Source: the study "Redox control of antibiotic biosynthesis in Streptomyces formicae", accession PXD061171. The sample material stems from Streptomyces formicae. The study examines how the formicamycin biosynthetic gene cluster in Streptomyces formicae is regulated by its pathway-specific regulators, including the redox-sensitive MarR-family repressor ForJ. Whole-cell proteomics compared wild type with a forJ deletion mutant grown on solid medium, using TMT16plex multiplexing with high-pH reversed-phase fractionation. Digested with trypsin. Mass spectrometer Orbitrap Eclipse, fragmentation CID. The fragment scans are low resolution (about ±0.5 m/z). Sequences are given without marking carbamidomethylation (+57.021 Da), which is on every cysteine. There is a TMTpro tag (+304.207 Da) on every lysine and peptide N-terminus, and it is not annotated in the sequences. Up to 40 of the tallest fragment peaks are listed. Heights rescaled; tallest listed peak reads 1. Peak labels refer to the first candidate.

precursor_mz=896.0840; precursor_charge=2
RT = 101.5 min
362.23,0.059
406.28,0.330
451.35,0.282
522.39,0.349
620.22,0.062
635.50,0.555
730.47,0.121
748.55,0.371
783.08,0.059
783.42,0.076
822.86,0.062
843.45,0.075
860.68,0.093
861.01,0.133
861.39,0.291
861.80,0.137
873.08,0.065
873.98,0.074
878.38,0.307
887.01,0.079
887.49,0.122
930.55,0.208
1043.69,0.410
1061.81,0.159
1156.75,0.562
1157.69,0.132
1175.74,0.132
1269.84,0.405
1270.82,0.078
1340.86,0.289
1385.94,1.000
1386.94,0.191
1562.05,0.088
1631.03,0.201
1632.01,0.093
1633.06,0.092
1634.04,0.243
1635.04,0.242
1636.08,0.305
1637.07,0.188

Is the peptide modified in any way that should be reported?
No, none to report.

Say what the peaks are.
y10 1385.94 | b8 1156.75 | y3 635.50 | b7 1043.69 | b9 1269.84 | y4 748.55 | y2 522.39 | b1 406.28 | b10 1340.86 | y1 451.35 | b6 930.55 | y10 isotope 1386.94 | y7 1061.81 | y5 861.80 | b8 isotope 1157.69 | y8 1175.74 | b4 730.47 | precursor-H2O 2+ 887.01

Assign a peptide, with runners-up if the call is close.
- TPLNSLLILAK | 0.99

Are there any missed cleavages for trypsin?
No missed cleavages.

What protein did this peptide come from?
histidine kinase (J4032_08905, A0ABY3WGE5), residues 1372 to 1382 (other genes whose proteins hold it: 1).